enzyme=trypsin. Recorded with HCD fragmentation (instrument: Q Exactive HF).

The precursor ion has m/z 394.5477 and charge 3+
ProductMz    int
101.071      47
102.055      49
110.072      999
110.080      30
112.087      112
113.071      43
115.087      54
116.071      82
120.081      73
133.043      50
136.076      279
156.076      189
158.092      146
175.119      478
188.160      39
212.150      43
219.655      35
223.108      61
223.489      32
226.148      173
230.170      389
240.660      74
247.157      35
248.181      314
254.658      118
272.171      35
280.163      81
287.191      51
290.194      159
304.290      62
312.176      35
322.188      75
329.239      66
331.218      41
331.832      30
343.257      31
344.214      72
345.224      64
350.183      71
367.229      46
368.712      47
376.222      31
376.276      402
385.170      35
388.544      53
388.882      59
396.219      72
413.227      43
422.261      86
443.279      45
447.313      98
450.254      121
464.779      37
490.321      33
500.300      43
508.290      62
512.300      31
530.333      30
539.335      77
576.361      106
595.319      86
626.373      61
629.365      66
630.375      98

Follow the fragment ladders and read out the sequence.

From precursor m/z 394.5477 and charge 3+, the neutral mass comes to 1180.621 Da.

y ions: C-terminus first, starting mass water plus a proton (19.018):
y1 175.119: +156.101 = R
y3 345.224: +170.105 = possibly A + V, or G + L/I (order not shown)
y4 508.290: +163.066 = Y
y5 595.319: +87.029 = S
From the last y ion up to MH+: 586.31 = a gap of unknown composition

Start at 1.007 (a proton) and follow the b series from the N-terminus:
b1 287.191: +286.184 = G with the terminal +229.16
b2 450.254: +163.063 = Y

b 450.254 plus y 595.319 differs from the neutral mass plus two protons by 137.06 = H

Result: [TMT6plex]-GYHSY(170.105 Da)R, incomplete where a mass is shown.

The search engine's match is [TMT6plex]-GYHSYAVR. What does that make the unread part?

The gap of 170.105 is AV, calculated 170.106.
Total: 1180.619 Da calculated, 1180.621 Da from the precursor.

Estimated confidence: 99%
Labelled peaks: 110.072 imm. H, 175.119 y1, 230.170 whole tag, 136.076 imm. Y, 158.092 y1-NH3, 450.254 b2, 112.087 imm. R-NH3, 422.261 a2, 595.319 y5, 345.224 y3, 508.290 y4, 388.882 prec-H2O+++ isotope, 388.544 prec-H2O+++, 287.191 b1